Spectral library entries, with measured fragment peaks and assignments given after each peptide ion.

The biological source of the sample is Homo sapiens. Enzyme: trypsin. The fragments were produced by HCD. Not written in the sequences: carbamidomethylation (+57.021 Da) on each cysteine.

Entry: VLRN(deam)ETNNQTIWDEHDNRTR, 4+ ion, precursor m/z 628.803
101.0712[11.65] Q immonium
102.0553[2.93] E immonium
110.0712[8.68] H immonium
112.0866[2.95] R-NH3 immonium
120.0809[3.16]
129.1021[39.75]
132.0765[2.99]
136.0753[9.24]
147.1122[12.81]
159.0911[9.89] W immonium
175.1188[12.11] y1
185.1646[14.12] a2
186.1236[21.94]
187.1073[8.75]
187.1438[8.25]
213.1593[3.59] b2
216.0975[3.60] int. TN
226.0819[3.22]
273.6589[12.51] y4++
289.1594[5.02]
301.1495[8.87]
369.2627[3.49] b3
399.7006[13.32] y6++
414.7119[3.48] b7++
455.2154[7.37] y7-H2O++
463.2188[7.17] b8-NH3++
464.2231[43.53] y7++
470.7456[3.16]
471.7363[13.92] b8++
484.2834[11.13] b4
521.7380[20.10] y8++
527.2510[3.04] b9-NH3++
546.3094[8.39] y4
564.2865[3.43]
577.2781[7.10] b10-H2O++
606.2664[4.20] y9-NH3++
610.3342[3.10]
613.3324[16.31] b5
614.3281[2.91]
614.7753[100.00] y9++
616.0338[8.23]
620.2822[2.91]
620.5372[3.63]
620.8360[3.20]
623.6037[3.67]
671.3184[55.52] y10++
687.4003[10.54]
712.8332[3.09] y11-H2O++
714.3751[3.77] b6
721.8404[76.12] y11++
768.8464[3.46]
777.3636[13.43] y12-NH3++
785.8654[8.22] y12++
800.4791[3.87]
822.3508[3.00]
825.8770[3.39]
828.4167[19.57] b7
834.3798[7.17] y13-NH3++
842.8817[10.16] y13++
871.5173[7.63]
942.4570[11.30] b8
958.5463[9.84]
971.3855[8.89]
1073.5842[32.08]
Confidence: 0.99